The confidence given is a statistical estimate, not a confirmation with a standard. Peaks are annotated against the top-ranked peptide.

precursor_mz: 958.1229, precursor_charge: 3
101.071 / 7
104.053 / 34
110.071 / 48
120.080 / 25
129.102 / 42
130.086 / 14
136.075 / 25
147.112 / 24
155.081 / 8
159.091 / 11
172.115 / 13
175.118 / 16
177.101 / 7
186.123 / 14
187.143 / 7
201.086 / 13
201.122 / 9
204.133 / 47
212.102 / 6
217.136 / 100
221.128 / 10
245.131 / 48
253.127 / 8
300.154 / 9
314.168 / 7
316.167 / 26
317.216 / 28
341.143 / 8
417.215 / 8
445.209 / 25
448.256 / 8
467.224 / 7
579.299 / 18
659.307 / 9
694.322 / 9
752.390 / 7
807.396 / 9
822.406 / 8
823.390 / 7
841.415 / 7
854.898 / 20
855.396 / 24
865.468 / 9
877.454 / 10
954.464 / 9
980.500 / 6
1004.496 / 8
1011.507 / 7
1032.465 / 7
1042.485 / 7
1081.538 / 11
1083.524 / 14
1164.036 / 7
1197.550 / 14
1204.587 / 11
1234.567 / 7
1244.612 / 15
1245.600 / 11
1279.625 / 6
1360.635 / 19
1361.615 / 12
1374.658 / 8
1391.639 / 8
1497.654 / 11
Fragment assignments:
147.112 y1 +K
204.133 y2 +G
317.216 y3 +L
448.256 y4 +M
579.299 y5 +M
694.322 y6 +D
807.396 y7 +L
954.464 y8 +F
1083.524 y9 +E
1197.550 y10 +N
1360.635 y11 +Y
1497.654 y12 +H
1042.485 y18++
1164.036 y20++ +DK
245.131 b2 +MI
316.167 b3 +A
445.209 b4 +E
659.307 b6 +VD
1032.465 b18++
129.102 y1-H2O
130.086 y1-NH3
186.123 y2-H2O
1204.587 y21-H2O++
1361.615 y24-NH3++
217.136 a2
417.215 a4
201.086 internal AE
300.154 internal AEV
314.168 internal IAE
104.053 imm. M
110.071 imm. H
120.080 imm. F
136.075 imm. Y
Putative IDs: {"MIAEVDKNNSGTIHYNEFLDMMLGK at M+2": 0.98}
Modified residues: none
Monoisotopic mass: 2869.3449 Da
Precursor neutral mass: 2871.347 Da (M+2 peak)
Stretches of unproven order: M1-I2, N8-I13

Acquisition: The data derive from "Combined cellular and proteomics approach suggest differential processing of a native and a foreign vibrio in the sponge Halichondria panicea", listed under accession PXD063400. Experimental condition: organism: Halichondria panicea; material: dissociated sponge cells. Proteins were subjected to digestion with trypsin. MS instrument: Q Exactive Plus | fragmentation: HCD.